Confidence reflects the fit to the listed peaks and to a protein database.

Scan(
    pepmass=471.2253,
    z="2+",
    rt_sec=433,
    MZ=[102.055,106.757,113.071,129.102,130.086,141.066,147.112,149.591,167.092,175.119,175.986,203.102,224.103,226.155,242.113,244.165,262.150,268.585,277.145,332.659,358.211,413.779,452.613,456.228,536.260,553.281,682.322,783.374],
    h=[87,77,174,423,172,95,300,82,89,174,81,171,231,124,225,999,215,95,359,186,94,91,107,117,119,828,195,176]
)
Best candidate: GTTEPH[Carbamidomethyl]SR [good]
Modifications: carbamidomethylation on H6
Chemical formula: C37H60N14O15
Share of listed intensity explained: 48%
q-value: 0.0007
Source protein: Metastasis-associated protein MTA2 (MTA2, O94776)
Residues: 416-423
Precursor neutral mass: 940.436 Da
Order taken from the database: G1-T2
Peak annotations: 102.055 [imm. E], 141.066 [b2-H2O], 175.119 [y1], 203.102 [internal TT], 242.113 [b3-H2O], 262.150 [y2], 277.145 [y4++], 332.659 [y5-H2O++], 456.228 [y3], 536.260 [y4-NH3], 553.281 [y4], 682.322 [y5], 783.374 [y6]

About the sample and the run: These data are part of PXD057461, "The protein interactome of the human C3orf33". Material from Homo sapiens was analysed. The study maps the protein interaction partners of the poorly characterised human protein C3orf33. U2OS cells stably expressing C3orf33 with an N-terminal or C-terminal 3xFlag tag were used for anti-Flag affinity purification followed by mass spectrometry. Conditions of this sample: strain: U2OS; material: cells; genotype: stable expression of 3xFlag-tagged C3orf33; treatment: anti-Flag affinity purification; medium: DMEM high glucose with 10% FBS; extract: anti-Flag bead eluate (3xFlag peptide competition). Enzyme used for proteolysis: trypsin. Data acquired on Q Exactive.